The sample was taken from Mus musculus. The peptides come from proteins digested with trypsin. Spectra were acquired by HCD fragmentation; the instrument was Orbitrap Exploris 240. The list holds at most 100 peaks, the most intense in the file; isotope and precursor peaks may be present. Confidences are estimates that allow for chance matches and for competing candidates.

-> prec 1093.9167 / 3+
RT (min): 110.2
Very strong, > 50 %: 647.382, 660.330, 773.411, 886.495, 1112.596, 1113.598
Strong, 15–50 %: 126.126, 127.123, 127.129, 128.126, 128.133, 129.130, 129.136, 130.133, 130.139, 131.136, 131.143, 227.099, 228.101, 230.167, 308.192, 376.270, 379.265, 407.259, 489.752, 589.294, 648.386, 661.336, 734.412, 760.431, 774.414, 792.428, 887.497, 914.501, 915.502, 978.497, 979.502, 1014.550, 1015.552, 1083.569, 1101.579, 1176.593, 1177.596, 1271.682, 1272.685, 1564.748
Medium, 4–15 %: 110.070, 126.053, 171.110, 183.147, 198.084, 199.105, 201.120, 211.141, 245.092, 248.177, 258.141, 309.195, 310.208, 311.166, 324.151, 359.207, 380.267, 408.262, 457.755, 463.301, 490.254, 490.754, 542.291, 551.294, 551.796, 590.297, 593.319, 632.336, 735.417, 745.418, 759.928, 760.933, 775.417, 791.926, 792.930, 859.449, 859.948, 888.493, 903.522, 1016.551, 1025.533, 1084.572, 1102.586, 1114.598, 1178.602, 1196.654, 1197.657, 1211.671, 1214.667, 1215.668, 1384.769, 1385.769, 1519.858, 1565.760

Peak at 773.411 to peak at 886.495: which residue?
Measured gap 113.084 versus residue mass 113.084: a match to leucine or isoleucine (L/I).

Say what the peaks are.
376.270 y1, 463.301 y2, 647.382 y4, 734.412 y5, 978.497 y7, 489.752 y7^2+, 1176.593 y9, 791.926 y13^2+, 359.207 b1, 589.294 b3, 660.330 b4, 773.411 b5, 886.495 b6, 1014.550 b7, 1101.579 b8, 1214.667 b9, 1271.682 b10, 1384.769 b11, 914.501 y7-CH4SO, 457.755 y7-CH4SO^2+, 1015.552 y8-CH4SO, 1112.596 y9-CH4SO, 1211.671 y10-CH4SO, 759.928 y13-CH4SO^2+, 1083.569 b8-H2O, 1196.654 b9-H2O, 632.336 a4, 745.418 a5, 171.110 IG internal, 183.147 PL-CO internal, 199.105 PT internal, 201.120 SI internal, 211.141 PL internal, 227.099 PE internal, 245.092 PM[+15.9949] internal, 258.141 SIG internal, 308.192 PPL internal, 310.208 PLV internal, 324.151 PEP internal, 407.259 PPLV internal, 230.167 intact tag, 126.126 tag reporter, 127.123 tag reporter, 127.129 tag reporter, 128.126 tag reporter, 128.133 tag reporter, 129.130 tag reporter, 129.136 tag reporter, 130.133 tag reporter, 130.139 tag reporter, 131.136 tag reporter, 131.143 tag reporter, 309.195 PPL internal iso1, 408.262 PPLV internal iso1, 490.254 y7^2+ iso1, 490.754 y7^2+ iso2, 590.297 b3 iso1, 648.386 y4 iso1, 661.336 b4 iso1, 735.417 y5 iso1, 760.431 y13-CH4SO^2+ iso1, 760.933 y13-CH4SO^2+ iso2, 774.414 b5 iso1, 775.417 b5 iso2, 792.428 y13^2+ iso1, 792.930 y13^2+ iso2, 887.497 b6 iso1, 888.493 b6 iso2, 915.502 y7-CH4SO iso1, 979.502 y7 iso1, 1016.551 y8-CH4SO iso1, 1084.572 b8-H2O iso1, 1102.586 b8 iso1, 1113.598 y9-CH4SO iso1, 1114.598 y9-CH4SO iso2, 1177.596 y9 iso1, 1178.602 y9 iso2, 1197.657 b9-H2O iso1, 1215.668 b9 iso1, 1272.685 b10 iso1, 1385.769 b11 iso1

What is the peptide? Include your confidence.
[+229.1629]-ETEALLQSIGISPEPPLVPTPM[+15.9949]SPSSK[+229.1629]
Reliability: 99%